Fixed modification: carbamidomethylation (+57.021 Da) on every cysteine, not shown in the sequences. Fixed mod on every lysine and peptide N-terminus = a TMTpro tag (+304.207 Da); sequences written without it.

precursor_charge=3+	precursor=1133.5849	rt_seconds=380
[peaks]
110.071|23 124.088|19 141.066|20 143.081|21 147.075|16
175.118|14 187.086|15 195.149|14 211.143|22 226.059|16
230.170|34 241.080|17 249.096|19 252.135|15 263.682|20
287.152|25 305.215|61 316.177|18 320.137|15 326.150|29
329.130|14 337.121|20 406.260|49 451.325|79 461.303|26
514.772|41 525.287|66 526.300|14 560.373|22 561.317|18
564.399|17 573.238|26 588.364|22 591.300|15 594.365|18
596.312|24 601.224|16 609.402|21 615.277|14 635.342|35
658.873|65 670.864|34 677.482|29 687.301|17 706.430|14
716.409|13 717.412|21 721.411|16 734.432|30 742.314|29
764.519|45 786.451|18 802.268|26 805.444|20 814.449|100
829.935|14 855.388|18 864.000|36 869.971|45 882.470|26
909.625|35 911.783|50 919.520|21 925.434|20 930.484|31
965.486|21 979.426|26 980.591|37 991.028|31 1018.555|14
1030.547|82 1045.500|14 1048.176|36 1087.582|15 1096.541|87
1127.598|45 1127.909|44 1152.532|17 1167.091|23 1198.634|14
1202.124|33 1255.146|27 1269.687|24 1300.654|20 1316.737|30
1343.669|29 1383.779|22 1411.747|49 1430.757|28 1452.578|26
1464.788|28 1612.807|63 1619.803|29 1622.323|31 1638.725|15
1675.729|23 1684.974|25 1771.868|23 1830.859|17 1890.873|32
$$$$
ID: PSVEGQQPAAAAACEPVDHAQSESILK (secure, 99%)
Modifications: only the fixed ones | Molecular formula: C133[13C]14H238N36[15N]4O49S | Monoisotopic mass: 3397.7433 Da | Precursor mass error: -3.1 ppm | Share of listed intensity explained: 33% | Bonds covered: 14 of 26 | Source protein: Inverted formin-2 (INF2, Q27J81) | Residues: 381-407 | Species: Homo sapiens | Observed mass: 3397.733 Da | Stretches of unproven order: P1-V3, G5-Q7, A13-E15, P16-D18, H19-Q21, S22-E23
Ions assigned: 110.071 -> H immonium; 305.215 -> cleaved tag; 451.325 -> y1; 461.303 -> a2; 560.373 -> a3; 564.399 -> y2; 588.364 -> b3; 658.873 -> y9²⁺; 677.482 -> y3; 717.412 -> b4; 764.519 -> y4; 805.444 -> y12-H2O²⁺; 814.449 -> y12²⁺; 869.971 -> y13-H2O²⁺; 980.591 -> y6; 1030.547 -> b7; 1127.598 -> b8; 1127.909 -> prec-NH3³⁺; 1198.634 -> b9; 1269.687 -> b10; 1316.737 -> y9; 1411.747 -> b12; 1464.788 -> b13-H2O; 1771.868 -> b15

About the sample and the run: The specimen is from Homo sapiens. Sample conditions: run type: fraction series; material: spinal cord tissue; extract: high-pH reversed-phase peptide fraction; fraction: 56. Cleavage enzyme: trypsin. Run on Orbitrap Astral, fragmented with HCD.